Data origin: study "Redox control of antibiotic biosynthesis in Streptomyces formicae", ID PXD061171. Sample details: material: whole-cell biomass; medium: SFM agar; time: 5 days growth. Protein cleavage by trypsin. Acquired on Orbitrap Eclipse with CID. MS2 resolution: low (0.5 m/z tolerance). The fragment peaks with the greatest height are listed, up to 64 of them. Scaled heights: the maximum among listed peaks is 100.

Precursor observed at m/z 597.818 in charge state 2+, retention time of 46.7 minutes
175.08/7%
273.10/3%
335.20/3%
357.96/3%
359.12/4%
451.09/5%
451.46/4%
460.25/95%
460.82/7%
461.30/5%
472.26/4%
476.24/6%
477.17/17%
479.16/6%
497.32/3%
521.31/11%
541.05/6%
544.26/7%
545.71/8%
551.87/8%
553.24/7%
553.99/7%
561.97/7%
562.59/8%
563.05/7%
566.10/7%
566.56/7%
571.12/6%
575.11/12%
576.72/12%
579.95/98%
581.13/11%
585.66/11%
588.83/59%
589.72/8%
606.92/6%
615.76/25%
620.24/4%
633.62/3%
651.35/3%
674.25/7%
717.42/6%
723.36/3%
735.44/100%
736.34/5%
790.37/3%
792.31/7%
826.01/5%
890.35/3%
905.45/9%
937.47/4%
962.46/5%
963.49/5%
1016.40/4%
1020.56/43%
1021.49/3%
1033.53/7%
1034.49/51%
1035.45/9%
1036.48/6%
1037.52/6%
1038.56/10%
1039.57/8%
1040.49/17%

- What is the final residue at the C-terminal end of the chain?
  R (arginine).

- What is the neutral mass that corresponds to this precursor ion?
  1193.621 Da. Working: subtract the proton mass 1.00728 from the m/z, then multiply by 2.

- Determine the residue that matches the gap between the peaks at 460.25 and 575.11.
  The interval measures 114.86 and matches aspartate (D), residue mass 115.03.

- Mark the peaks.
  [(175.08, "y1 +R"), (460.25, "y4 +GLD"), (575.11, "y5 +D"), (674.25, "y6 +V"), (521.31, "b2 +[TMTpro]-SE"), (620.24, "b3 +V"), (735.44, "b4 +D"), (792.31, "b5 +G"), (905.45, "b6 +L"), (1020.56, "b7 +D"), (273.10, "y2-NH3"), (717.42, "b4-H2O"), (588.83, "prec-H2O^2"), (736.34, "b4 iso1"), (1021.49, "b7 iso1")]

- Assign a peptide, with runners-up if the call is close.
  [TMTpro]-SEVDGLDR (99%)